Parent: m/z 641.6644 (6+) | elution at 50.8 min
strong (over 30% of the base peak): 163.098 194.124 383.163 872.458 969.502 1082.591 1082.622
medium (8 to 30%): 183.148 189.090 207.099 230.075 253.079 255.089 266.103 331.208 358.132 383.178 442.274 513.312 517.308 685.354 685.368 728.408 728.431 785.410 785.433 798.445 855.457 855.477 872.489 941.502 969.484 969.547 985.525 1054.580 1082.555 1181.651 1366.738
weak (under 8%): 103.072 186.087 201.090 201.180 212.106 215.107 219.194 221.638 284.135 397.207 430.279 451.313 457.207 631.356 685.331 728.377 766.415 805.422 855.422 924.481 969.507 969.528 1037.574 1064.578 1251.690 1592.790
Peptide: (itraq8)-HAGDLGNIVANADGVAEATIVDNQIPLSGPNSVVGR (almost certain, 99%)
Monoisotopic mass: 3844.0022 Da
Precursor error: -15.4 ppm
Bonds covered: 18 of 35
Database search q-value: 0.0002
Protein match: Superoxide dismutase [Cu-Zn] (Ahy_A03g016970, A0A445E4U2)
Stretches of unproven order: G3-D4, A10-N11, A12-G14, V15-P26, V34-R36
Annotation:
ion	m/z
y3	331.208
y4	430.279
y5	517.308
y6	631.356
y7	728.408
y8	785.433
y9	872.458
y10	985.525
b1	442.274
b1++	221.638
b2	513.312
b4	685.354
b5	798.445
b6	855.457
b7	969.507
b8	1082.591
b9	1181.651
b11	1366.738
b14++	805.422
y9-NH3	855.422
b8-H2O	1064.578
b14-NH3	1592.790
int(VDNQ)	457.207

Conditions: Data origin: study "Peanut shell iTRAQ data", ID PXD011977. Species of origin: Arachis hypogaea. Conditions of this sample: run type: fraction series; material: shell; extract: high-pH reversed-phase peptide fraction; itraq channels: mixed treatment conditions. Protease for the digest: trypsin. Measured on TripleTOF 5600.